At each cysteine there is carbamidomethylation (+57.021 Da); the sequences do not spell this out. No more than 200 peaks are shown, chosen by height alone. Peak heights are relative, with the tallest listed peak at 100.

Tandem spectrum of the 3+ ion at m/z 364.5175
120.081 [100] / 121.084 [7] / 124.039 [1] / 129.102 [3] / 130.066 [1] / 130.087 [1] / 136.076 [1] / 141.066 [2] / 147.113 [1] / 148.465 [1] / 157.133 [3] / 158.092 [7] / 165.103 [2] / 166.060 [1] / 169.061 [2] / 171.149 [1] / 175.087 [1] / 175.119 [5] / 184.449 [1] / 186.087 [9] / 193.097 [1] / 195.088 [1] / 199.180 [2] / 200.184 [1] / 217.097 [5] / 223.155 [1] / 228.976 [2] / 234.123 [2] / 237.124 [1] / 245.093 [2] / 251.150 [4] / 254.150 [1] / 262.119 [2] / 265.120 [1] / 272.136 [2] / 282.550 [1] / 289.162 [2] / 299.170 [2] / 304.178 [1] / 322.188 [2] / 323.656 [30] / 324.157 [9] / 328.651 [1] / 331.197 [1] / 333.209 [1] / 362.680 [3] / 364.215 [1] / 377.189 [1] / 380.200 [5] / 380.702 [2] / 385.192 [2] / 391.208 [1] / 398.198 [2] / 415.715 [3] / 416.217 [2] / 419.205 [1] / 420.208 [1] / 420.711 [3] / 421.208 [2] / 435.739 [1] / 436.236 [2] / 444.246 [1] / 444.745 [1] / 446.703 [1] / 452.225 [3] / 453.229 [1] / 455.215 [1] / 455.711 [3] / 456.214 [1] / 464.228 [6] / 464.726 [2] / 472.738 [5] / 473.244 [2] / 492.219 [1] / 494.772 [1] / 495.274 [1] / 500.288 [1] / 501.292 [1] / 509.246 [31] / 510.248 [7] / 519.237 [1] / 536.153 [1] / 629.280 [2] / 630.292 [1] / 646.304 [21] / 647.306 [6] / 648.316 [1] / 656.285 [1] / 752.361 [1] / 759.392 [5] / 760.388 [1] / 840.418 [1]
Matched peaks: y1 +R = 175.119, y2 +N = 289.162, y3 +Y = 452.225, y4 +G = 509.246, y5 +H = 646.304, y5++ = 323.656, y6 +L = 759.392, y6++ = 380.200, y7++ +A = 415.715, y8++ +N = 472.738, b2 +FN = 262.119, y1-NH3 = 158.092, y2-NH3 = 272.136, y4-NH3 = 492.219, y5-NH3 = 629.280, y8-NH3++ = 464.228, b2-NH3 = 245.093, a2 = 234.123, int NA = 186.087, int HG = 195.088, int LH-CO = 223.155, int LH = 251.150, int NAL = 299.170, int ALH = 322.188, immonium F = 120.081, immonium Y = 136.076, immonium F iso1 = 121.084, y5++ iso1 = 324.157, y6++ iso1 = 380.702, y7++ iso1 = 416.217, y3 iso1 = 453.229, y8-NH3++ iso1 = 464.726, y8++ iso1 = 473.244, y4 iso1 = 510.248, y5 iso1 = 647.306, y6 iso1 = 760.388
Best candidate: FNALHGYNR
Certainty: 0.99
Other contenders: none close
Mods: none | Chemical formula: C49H70N16O13 | Calculated monoisotopic mass: 1090.5308 Da | Bonds covered: 8 of 8 | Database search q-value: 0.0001 | Neutral mass: 1090.531 Da | Residues the ladder does not order: none

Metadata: Sample conditions: organism: Metallosphaera javensis; material: whole cells; treatment: none (host monoculture). enzyme=trypsin. Data were collected with HCD fragmentation on Orbitrap Exploris 480.